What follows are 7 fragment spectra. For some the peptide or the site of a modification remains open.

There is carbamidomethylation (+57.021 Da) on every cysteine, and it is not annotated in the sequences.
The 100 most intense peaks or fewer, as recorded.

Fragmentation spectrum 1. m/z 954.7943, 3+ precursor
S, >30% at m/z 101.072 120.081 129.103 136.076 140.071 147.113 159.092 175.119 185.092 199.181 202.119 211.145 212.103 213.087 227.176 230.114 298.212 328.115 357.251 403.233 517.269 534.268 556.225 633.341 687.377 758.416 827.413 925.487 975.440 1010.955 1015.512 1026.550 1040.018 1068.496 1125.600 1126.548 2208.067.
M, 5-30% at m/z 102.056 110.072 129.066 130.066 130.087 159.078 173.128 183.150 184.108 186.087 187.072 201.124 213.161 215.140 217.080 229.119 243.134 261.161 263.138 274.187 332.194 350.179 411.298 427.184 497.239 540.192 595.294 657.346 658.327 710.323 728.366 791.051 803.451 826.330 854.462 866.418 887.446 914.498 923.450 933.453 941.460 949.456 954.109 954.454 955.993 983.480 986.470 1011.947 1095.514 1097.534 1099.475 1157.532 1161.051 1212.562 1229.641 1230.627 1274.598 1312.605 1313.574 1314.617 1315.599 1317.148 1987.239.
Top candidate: QTPDDVEIVEGEFDDKEIAVVMAQGK
ID confidence: high, 90%
Not ruled out: none in contention
Protein's organism: Trypanosoma brucei | Precursor neutral mass: 2861.361 Da
Marked peaks: 147.113 is y1+, 332.194 is y3+, 403.233 is y4+, 202.119 is y4++, 534.268 is y5+, 633.341 is y6+, 803.451 is y8+, 933.453 is y17++, 1317.148 is y24++, 230.114 is b2+, 1126.548 is b10+, 1312.605 is b12+, 129.103 is y1-H2O+, 130.087 is y1-NH3+, 1095.514 is y20-NH3++, 212.103 is b2-H2O+, 213.087 is b2-NH3+, 540.192 is b5-NH3+, 101.072 is a1+, 328.115 is internal-PDD, 427.184 is internal-PDDV, 556.225 is internal-PDDVE, 102.056 is immonium E, 120.081 is immonium F

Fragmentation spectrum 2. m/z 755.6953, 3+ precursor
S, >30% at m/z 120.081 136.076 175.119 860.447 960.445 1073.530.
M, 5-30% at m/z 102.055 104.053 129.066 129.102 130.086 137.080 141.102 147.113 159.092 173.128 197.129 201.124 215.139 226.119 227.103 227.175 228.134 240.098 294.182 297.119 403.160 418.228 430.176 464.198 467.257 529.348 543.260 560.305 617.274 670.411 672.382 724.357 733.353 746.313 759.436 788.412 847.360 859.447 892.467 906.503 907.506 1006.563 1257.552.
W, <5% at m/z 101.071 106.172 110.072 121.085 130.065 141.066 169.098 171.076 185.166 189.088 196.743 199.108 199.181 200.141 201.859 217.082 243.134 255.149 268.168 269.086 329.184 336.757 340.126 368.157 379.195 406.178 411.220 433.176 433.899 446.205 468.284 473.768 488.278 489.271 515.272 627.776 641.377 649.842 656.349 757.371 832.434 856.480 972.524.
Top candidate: GSVYGWPMSNIILTECYFK
ID confidence: high, 90%
Not ruled out: none in contention
Protein's organism: Trypanosoma brucei | Precursor neutral mass: 2264.064 Da
Marked peaks: 147.113 is y1+, 294.182 is y2+, 617.274 is y4+, 746.313 is y5+, 847.360 is y6+, 960.445 is y7+, 1073.530 is y8+, 129.102 is y1-H2O+, 130.086 is y1-NH3+, 226.119 is b3-H2O+, 446.205 is b5-H2O+, 430.176 is internal-PMSN, 543.260 is internal-PMSNI, 102.055 is immonium E, 104.053 is immonium M, 120.081 is immonium F, 136.076 is immonium Y, 159.092 is immonium W, 121.085 is immonium F M+1, 137.080 is immonium Y M+1

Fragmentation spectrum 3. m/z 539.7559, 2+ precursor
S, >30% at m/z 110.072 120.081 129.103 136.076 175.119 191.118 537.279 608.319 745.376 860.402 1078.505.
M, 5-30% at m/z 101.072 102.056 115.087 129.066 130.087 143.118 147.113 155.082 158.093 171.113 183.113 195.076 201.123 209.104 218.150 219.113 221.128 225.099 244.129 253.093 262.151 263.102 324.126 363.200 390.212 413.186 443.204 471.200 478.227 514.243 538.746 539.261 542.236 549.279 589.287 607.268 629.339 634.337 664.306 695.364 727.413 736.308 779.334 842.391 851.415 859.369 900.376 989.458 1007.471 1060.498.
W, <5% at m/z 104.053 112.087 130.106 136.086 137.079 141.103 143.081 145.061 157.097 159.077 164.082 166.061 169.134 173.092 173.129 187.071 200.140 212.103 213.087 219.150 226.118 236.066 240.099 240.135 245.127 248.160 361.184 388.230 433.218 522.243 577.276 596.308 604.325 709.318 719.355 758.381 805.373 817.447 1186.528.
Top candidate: AFDHAFQSR
ID confidence: very high, 99%
Not ruled out: none in contention
Precursor neutral mass: 1077.497 Da
Marked peaks: 175.119 is y1+, 262.151 is y2+, 390.212 is y3+, 537.279 is y4+, 608.319 is y5+, 745.376 is y6+, 860.402 is y7+, 1007.471 is y8+, 219.113 is b2+, 471.200 is b4+, 542.236 is b5+, 158.093 is y1-NH3+, 245.127 is y2-NH3+, 842.391 is y7-H2O+, 989.458 is y8-H2O+, 191.118 is a2+, 443.204 is a4+, 514.243 is a5+, 1078.505 is precursor+, 209.104 is internal-HA, 225.099 is internal-DH-CO, 253.093 is internal-DH, 263.102 is internal-FD, 101.072 is immonium Q, 110.072 is immonium H, 112.087 is immonium R-NH3, 120.081 is immonium F

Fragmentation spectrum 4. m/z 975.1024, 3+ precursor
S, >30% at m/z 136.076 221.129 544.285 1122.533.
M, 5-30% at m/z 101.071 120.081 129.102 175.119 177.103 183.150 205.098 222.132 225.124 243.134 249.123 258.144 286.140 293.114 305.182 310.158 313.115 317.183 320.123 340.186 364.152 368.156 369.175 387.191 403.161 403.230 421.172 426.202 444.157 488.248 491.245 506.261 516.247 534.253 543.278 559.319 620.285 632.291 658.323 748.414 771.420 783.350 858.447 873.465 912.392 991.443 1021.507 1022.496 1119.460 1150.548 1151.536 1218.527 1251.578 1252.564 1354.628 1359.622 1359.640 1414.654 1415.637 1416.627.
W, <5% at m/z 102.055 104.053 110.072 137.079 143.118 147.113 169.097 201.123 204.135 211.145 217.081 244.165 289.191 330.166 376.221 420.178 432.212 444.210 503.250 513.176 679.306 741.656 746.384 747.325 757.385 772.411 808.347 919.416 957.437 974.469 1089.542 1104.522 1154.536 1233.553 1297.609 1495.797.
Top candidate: KADIM[+15.9949]NDADEVYGMGFEYSLNPANSR
ID confidence: high, 90%
Not ruled out: none in contention
Protein's organism: Trypanosoma brucei | Precursor neutral mass: 2922.285 Da
Marked peaks: 175.119 is y1+, 544.285 is y5+, 658.323 is y6+, 771.420 is y7+, 858.447 is y8+, 1021.507 is y9+, 1150.548 is y10+, 1297.609 is y11+, 1354.628 is y12+, 1119.460 is b10+, 1218.527 is b11+, 1154.536 is b11-CH4SO+, 102.055 is immonium E, 104.053 is immonium M, 120.081 is immonium F, 136.076 is immonium Y, 137.079 is immonium Y M+1

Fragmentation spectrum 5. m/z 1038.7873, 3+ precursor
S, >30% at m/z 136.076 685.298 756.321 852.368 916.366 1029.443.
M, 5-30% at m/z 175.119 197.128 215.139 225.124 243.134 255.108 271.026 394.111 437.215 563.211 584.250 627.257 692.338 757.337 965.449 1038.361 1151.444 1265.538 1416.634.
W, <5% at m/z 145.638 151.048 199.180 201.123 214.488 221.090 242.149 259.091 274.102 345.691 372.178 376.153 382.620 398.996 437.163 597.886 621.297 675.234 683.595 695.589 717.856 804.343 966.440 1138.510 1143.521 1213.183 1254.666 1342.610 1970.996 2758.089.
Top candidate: ELEEGSMM[+15.9949]DLIQGSYGTDLLCATM[+15.9949]FDR
ID confidence: low, 50%
Not ruled out: ELEEGSM[+15.9949]MDLIQGSYGTDLLCATM[+15.9949]FDR - low, 40%
The site of the modification is ambiguous.
Protein's organism: Trypanosoma brucei | Precursor neutral mass: 3113.340 Da
Marked peaks, assuming the first: 175.119 is y1+, 437.215 is y3+, 584.250 is y4+, 685.298 is y5+, 916.366 is y7+, 1029.443 is y8+, 243.134 is b2+, 372.178 is b3+, 621.297 is y5-CH4SO+, 692.338 is y6-CH4SO+, 852.368 is y7-CH4SO+, 965.449 is y8-CH4SO+, 225.124 is b2-H2O+, 627.257 is b6-H2O+, 215.139 is a2+, 221.090 is internal-YG, 242.149 is internal-IQ, 259.091 is internal-EE, 274.102 is internal-EGS, 376.153 is internal-M[+15.9949]DL, 394.111 is internal-MM[+15.9949]D, 437.163 is internal-YGTD, 136.076 is immonium Y

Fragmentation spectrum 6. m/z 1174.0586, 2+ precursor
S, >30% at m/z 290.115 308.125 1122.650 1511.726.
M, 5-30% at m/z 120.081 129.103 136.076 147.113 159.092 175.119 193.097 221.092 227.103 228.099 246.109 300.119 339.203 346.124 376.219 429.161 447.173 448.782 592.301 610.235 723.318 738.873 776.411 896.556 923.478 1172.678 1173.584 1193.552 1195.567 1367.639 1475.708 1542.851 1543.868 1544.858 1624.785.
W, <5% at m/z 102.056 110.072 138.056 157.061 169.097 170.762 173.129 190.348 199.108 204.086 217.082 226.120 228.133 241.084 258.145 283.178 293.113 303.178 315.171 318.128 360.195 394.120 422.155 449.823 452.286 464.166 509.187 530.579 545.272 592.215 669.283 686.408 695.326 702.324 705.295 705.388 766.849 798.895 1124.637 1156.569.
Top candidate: TSEEYLIGSGCNIFALSETQK
ID confidence: very high, 99%
Not ruled out: none in contention
Protein's organism: Trypanosoma brucei | Precursor neutral mass: 2346.103 Da
Marked peaks: 147.113 is y1+, 376.219 is y3+, 592.301 is y5+, 705.388 is y6+, 776.411 is y7+, 923.478 is y8+, 1367.639 is y12+, 1511.726 is y14+, 1624.785 is y15+, 318.128 is b3+, 447.173 is b4+, 610.235 is b5+, 723.318 is b6+, 129.103 is y1-H2O+, 258.145 is y2-NH3+, 300.119 is b3-H2O+, 429.161 is b4-H2O+, 592.215 is b5-H2O+, 705.295 is b6-H2O+, 695.326 is a6+, 346.124 is internal-SEE, 422.155 is internal-EEY, 509.187 is internal-SEEY, 102.056 is immonium E, 120.081 is immonium F, 136.076 is immonium Y

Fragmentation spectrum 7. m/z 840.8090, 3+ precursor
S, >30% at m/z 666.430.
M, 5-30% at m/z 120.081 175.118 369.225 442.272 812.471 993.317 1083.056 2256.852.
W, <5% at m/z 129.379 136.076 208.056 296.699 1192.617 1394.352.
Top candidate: ILNTPVQGM[+15.9949]ELSVIETLPPIIAR
ID confidence: low, 60%
Not ruled out: other - low, 40%
Precursor neutral mass: 2519.405 Da
Marked peaks: 175.118 is y1+, 666.430 is y6+, 442.272 is b4+

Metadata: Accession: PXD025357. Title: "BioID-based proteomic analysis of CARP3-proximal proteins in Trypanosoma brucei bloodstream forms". The sample was obtained from Trypanosoma brucei. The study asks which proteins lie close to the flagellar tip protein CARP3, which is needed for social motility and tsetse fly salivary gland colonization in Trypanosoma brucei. The proteins underwent trypsin digestion. Data acquired on Q Exactive. Peaks come from MaxQuant's processed lists, in which most multiply charged fragments are given as 1+.